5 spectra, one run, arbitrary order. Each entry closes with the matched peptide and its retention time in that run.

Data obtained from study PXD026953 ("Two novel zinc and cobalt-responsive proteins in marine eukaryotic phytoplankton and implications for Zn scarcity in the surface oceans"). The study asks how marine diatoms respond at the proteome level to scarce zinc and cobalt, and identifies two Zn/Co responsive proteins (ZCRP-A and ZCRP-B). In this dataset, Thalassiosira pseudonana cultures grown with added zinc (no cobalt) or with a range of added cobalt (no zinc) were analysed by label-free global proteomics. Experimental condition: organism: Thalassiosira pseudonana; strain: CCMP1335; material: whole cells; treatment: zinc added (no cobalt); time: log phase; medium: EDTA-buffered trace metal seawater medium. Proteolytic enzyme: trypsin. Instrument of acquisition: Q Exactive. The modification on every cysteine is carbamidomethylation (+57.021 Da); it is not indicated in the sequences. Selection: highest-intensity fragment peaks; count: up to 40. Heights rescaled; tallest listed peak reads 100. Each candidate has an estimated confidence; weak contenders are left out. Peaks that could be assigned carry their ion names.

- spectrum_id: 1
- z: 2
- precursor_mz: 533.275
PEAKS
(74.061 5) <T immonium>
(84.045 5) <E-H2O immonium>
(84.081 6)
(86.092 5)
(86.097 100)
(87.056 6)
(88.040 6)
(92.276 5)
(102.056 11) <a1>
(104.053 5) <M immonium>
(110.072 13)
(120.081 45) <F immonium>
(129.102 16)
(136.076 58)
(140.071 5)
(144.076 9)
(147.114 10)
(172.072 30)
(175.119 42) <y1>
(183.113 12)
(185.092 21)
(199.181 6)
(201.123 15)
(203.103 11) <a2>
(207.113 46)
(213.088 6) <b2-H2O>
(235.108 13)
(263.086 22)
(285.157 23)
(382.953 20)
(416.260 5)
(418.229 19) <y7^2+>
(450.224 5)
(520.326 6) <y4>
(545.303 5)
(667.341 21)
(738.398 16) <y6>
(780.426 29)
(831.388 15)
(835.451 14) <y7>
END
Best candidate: ETPSMFVVR (98%)
Recorded at 107.8 min

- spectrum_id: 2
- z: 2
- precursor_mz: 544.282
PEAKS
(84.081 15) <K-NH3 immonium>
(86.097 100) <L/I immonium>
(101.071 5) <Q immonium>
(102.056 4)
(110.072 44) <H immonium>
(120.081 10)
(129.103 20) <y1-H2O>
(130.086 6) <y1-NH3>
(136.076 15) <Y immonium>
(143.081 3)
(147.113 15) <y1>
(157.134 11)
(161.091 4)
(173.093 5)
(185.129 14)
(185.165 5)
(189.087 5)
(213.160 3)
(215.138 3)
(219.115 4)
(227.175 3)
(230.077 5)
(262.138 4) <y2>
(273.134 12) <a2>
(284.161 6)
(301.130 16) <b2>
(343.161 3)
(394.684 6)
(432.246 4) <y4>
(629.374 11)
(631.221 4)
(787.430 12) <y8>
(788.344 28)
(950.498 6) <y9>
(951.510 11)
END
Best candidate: HYGGLQGLDK (99%)
Recorded at 80.7 min

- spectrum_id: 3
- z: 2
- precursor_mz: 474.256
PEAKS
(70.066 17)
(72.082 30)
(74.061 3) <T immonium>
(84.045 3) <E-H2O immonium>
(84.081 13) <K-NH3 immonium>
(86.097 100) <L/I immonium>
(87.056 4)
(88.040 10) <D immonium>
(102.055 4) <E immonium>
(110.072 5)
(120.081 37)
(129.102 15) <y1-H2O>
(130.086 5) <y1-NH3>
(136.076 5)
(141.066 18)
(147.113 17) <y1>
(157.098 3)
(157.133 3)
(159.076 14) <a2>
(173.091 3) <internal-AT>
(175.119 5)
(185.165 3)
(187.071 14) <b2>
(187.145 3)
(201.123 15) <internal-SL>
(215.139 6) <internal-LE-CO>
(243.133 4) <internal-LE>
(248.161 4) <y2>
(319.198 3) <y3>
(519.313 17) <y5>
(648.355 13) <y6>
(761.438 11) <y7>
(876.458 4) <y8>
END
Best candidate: ADLESLATK (99%)
Recorded at 76.3 min

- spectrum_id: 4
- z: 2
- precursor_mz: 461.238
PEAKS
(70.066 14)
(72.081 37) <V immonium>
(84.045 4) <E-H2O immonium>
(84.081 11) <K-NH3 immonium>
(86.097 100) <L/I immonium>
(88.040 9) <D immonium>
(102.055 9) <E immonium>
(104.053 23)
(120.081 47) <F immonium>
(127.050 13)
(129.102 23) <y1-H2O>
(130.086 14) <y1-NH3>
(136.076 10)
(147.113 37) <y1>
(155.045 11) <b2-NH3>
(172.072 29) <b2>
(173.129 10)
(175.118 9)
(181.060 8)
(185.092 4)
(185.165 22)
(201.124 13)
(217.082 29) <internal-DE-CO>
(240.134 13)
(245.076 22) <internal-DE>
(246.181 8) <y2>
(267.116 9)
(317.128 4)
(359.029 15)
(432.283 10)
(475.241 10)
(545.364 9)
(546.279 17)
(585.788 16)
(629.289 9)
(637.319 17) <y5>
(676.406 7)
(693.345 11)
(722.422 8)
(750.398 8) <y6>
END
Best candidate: GNLDEFVK (99%)
Recorded at 91.2 min

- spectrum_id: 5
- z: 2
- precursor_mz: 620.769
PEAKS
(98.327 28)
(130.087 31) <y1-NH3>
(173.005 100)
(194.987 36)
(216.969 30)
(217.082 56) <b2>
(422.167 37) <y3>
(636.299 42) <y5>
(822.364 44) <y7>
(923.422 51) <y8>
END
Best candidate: DTTTGETLCDK (99%)
Recorded at 38.9 min